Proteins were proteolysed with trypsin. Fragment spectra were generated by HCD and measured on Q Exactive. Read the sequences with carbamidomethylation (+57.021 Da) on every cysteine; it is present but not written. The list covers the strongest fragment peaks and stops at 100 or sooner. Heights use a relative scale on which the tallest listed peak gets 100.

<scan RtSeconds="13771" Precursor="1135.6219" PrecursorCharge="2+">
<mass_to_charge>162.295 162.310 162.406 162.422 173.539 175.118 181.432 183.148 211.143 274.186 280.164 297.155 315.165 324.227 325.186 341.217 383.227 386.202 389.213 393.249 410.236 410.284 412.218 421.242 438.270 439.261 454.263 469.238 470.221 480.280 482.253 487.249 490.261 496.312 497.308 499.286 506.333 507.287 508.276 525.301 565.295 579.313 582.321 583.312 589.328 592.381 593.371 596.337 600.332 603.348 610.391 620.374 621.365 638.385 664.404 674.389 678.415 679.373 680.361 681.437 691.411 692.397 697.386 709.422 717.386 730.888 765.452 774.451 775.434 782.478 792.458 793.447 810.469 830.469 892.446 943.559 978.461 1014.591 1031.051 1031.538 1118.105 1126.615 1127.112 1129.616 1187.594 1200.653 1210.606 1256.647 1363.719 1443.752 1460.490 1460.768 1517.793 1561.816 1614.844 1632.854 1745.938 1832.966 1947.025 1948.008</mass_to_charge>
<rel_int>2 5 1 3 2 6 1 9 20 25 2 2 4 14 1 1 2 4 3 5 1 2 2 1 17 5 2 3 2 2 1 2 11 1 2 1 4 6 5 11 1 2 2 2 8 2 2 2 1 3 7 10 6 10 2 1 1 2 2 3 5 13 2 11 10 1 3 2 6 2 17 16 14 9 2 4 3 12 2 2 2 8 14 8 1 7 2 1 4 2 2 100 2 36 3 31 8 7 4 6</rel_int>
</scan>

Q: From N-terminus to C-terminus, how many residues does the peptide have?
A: Peptide length = 21 residues.

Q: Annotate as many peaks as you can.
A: {"y1 +R": 175.12, "y2 +V": 274.19, "y3 +D": 389.21, "y4 +T": 490.26, "y5 +V": 589.33, "y6 +Q": 717.39, "y7 +L": 830.47, "y8 +L": 943.56, "y9 +A": 1014.59, "y10 +D": 1129.62, "y11 +A": 1200.65, "y12 +Y": 1363.72, "y13 +P": 1460.77, "y13^2": 730.89, "y14 +T": 1561.82, "y15 +A": 1632.85, "y16 +L": 1745.94, "y17 +S": 1832.97, "y18 +N": 1947.03, "b2 +PL": 211.14, "b3 +L": 324.23, "b4 +N": 438.27, "b5 +S": 525.30, "b6 +L": 638.39, "b7 +A": 709.42, "b8 +T": 810.47, "b12": 1256.65, "y13-NH3": 1443.75, "y15-H2O": 1614.84, "b4-NH3": 421.24, "b5-H2O": 507.29, "b5-NH3": 508.28, "b6-H2O": 620.37, "b7-H2O": 691.41, "b7-NH3": 692.40, "b8-H2O": 792.46, "b8-NH3": 793.45, "a2": 183.15, "a5": 497.31, "a6": 610.39, "a8": 782.48, "precursor-H2O^2": 1126.62, "precursor-NH3^2": 1127.11, "int(LNS-H2O)": 297.16, "int(LNS)": 315.17, "int(LLN)": 341.22, "int(LATP)": 383.23, "int(NSLA)": 386.20}

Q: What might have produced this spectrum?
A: {"PLLNSLATPYADALLQVTDVR": "firm"}

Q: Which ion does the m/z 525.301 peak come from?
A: m/z 525.301 is assigned as b5, that is, the first 5 residues (PLLNS), charge 1+.

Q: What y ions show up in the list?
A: y1, y2, y3, y4, y5, y6, y7, y8, y9, y10, y11, y12, y13, y14, y15, y16, y17 and y18.

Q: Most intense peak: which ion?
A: Assignment for m/z 1460.768: y13, i.e. the last 13 residues (PYADALLQVTDVR), charge 1+.

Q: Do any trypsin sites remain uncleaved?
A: No.